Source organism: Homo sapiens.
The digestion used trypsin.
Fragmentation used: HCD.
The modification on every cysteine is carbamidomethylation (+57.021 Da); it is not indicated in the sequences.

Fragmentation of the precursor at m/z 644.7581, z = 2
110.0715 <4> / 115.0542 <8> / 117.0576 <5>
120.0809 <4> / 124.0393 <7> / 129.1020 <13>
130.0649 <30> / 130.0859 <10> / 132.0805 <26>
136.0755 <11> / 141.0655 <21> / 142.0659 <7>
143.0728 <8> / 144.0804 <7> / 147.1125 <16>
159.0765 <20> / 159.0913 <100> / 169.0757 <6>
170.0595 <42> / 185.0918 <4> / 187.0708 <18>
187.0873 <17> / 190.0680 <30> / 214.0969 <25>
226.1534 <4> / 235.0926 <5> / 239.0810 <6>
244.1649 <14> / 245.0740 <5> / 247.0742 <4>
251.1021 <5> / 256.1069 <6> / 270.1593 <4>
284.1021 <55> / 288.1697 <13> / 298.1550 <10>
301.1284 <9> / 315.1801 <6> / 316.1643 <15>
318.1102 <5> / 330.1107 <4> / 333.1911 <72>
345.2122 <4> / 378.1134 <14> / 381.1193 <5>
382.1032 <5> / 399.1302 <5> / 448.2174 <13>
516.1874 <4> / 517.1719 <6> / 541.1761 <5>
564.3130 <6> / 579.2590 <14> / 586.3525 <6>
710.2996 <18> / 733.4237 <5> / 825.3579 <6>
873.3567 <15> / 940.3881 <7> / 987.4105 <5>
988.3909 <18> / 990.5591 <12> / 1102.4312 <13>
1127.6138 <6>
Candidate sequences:
1. WNN(+0.98)YMMDWK | 99%
Elemental formula: C59H77N13O16S2
Calculated mass: 1287.5053 Da
Backbone bonds with an ion: 8 of 8
Protein match: Cholinesterase (BCHE, P06276)
Location: 578-586
Species: Homo sapiens
Neutral mass: 1287.502 Da
Order taken from the database: none
Fragment matches: y1 (147.11), y2 (333.19), y3 (448.22), y4 (579.26), y5 (710.30), y6 (873.36), y7 (988.39), y8 (1102.43), b2 (301.13), y1-H2O (129.10), y1-NH3 (130.09), y2-H2O (315.18), y2-NH3 (316.16), b2-NH3 (284.10), b3-NH3 (399.13), int(MD) (247.07), int(MMD) (378.11), int(N(+0.98)YMM) (541.18), imm. Y (136.08), imm. W (159.09)